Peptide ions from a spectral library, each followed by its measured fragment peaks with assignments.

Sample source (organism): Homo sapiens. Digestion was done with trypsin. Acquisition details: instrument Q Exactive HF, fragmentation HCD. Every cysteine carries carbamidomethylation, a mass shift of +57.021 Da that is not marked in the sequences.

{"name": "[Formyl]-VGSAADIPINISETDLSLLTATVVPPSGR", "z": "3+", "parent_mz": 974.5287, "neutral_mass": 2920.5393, "masses": [513.280,343.162,325.148,529.227,414.200,612.350,984.547,254.114,511.217,812.465,272.125,1097.635,1297.735,883.510,711.414,1842.948,438.276,247.112,1843.985,870.424,402.163,1098.621,983.513,642.312,624.303,1626.884,1165.625,1052.529,1296.716,249.109,1210.721,1070.528,345.140,496.252,1166.599,1211.708,515.275,410.277,1525.846,966.502,1526.820,1411.825,1279.704,654.354,614.331,416.225,244.130,211.146,1079.582,1410.874,712.407,1183.614,1379.772,755.377,1450.771,965.512,1755.919,1397.740,1551.816,258.110,525.304,357.179,967.521,1749.932], "heights": [100.00,38.01,34.33,31.69,27.44,27.03,22.72,21.59,19.51,19.35,15.04,12.92,12.38,11.76,10.14,9.24,7.71,7.22,7.08,6.90,6.56,6.46,6.09,5.67,5.65,5.30,5.00,4.97,4.90,4.75,4.71,4.59,4.55,4.29,4.25,4.08,4.06,4.02,3.96,3.88,3.73,3.70,3.58,3.51,3.38,3.36,3.32,3.31,3.28,3.26,3.12,3.06,2.96,2.86,2.78,2.77,2.76,2.67,2.65,2.59,2.51,2.47,2.32,2.29], "ion": ["y5","b4","b4-18","b6","b5","y6","y10","b3-18","b6-18","y8","b3","y11","y13","y9","y7","y18","internal IPIN","","","","","","","b7","b7-18","y16","","","","","y12","","internal SAAD","y5-17","b12","","","","y15","b10","","","","","","y4","a3","internal IP","b11","","","","","","","","y17","y28^2","","internal AAD","internal PINIS","","y10-17",""]}
Probability correct: 90%

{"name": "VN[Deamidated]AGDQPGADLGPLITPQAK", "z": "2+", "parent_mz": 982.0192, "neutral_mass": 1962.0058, "masses": [1377.761,443.263,544.311,924.556,586.246,1037.640,867.534,359.119,458.187,1152.667,475.217,689.394,226.122,487.178,935.521,1280.708,440.179,297.156,834.475,568.242,926.368,341.147,721.389,973.487,558.258,657.401,244.091,175.120,541.240,569.225,1488.783,470.148,917.500,811.348,1281.695,452.169,1039.464,218.153,301.116,835.454,936.512,1096.497,454.225,147.114,1223.662,1359.721,169.098,972.991,286.142,927.407,744.403,960.470,376.148,964.469,1306.619,918.491,171.077,555.355,469.187,412.188,426.229,974.472,147.077,136.076], "heights": [100.00,83.94,58.20,37.30,27.76,22.50,21.81,18.97,18.80,18.08,17.47,17.24,16.30,14.77,14.77,14.62,12.62,12.55,12.28,11.77,11.44,11.44,11.20,11.05,10.37,10.27,10.06,9.65,8.87,8.44,8.39,8.36,8.36,8.13,8.12,7.89,7.84,7.59,7.14,7.07,7.04,6.81,6.63,6.54,6.52,6.46,6.19,6.14,5.93,5.93,5.80,5.67,5.65,5.64,5.58,5.51,5.40,5.36,5.33,5.28,5.25,5.23,5.20,5.19], "ion": ["y14","y4","y5","y9","b6","y10","y8","internal N[Deamidated]AGD","b5","y11","","y14^2","internal QP","","","y13","b5-18","internal PQA","","b6-18","b10","internal DQP","","precursor-17^2","a6","y6","","","","b6-17","y15-17","","","b9","","","b11","y2","internal GDQ","","","b12","","y1","","","","precursor-18^2","b3","","y15-18^2","","","","b14","","","","","","y4-17","","",""]}
Probability correct: 98%